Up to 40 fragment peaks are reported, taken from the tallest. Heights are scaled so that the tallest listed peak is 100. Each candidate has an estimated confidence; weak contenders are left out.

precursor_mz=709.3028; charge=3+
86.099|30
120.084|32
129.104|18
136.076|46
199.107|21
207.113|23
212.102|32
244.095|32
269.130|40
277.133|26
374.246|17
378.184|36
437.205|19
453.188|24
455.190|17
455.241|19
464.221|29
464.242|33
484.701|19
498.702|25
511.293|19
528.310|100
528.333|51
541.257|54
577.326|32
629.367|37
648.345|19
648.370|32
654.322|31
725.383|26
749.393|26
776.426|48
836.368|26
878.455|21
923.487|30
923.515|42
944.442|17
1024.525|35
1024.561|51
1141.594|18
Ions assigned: {"464.22": "y(4)", "648.35": "y(6) +AL", "749.39": "y(7) +T", "878.46": "y(8) +E", "86.10": "imm. L/I", "136.08": "imm. Y"}
Candidate peptides:
#1 GYGFC(cam)EYQDQETALSAMR: tentative
Observed mass: 2124.887 Da

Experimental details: The sample was prepared from Homo sapiens. Recorded for this sample: material: induced pluripotent stem cells; strain: 32R1-P32. The proteins were cleaved with trypsin. The spectra were recorded on TripleTOF 5600.